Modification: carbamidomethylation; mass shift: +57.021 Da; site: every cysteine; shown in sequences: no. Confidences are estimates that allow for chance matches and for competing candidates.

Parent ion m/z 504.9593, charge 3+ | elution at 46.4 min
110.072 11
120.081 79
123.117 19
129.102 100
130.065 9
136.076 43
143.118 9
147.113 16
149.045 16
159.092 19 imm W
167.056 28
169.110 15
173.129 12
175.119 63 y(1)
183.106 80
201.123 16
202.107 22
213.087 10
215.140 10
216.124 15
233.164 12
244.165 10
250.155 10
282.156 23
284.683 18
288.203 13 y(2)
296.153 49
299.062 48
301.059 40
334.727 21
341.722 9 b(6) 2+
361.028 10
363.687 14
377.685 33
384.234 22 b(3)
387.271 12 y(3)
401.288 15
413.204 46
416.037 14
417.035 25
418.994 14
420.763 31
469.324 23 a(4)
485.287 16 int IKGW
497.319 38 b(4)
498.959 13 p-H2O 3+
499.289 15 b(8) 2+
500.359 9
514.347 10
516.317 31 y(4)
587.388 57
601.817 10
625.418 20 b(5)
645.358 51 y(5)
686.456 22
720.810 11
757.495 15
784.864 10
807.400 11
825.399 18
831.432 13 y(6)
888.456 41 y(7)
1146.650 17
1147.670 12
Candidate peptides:
* RQVIKGWEEVLR (very strong)
Theoretical neutral mass: 1511.8572 Da
Intensity explained: 26%
Source protein: peptidylprolyl isomerase (Esi_0002_0313, D7FQE6)
Residues: 108-119

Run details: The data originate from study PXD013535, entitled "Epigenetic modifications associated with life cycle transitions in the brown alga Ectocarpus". Sample from Ectocarpus siliculosus. Sample details: strain: Ec32; material: histones from isolated nuclei; extract: acid-extracted histones, SDS-PAGE gel band, protease digest. The proteins were cleaved with trypsin. Instrument: Q Exactive HF-X; fragmentation: HCD.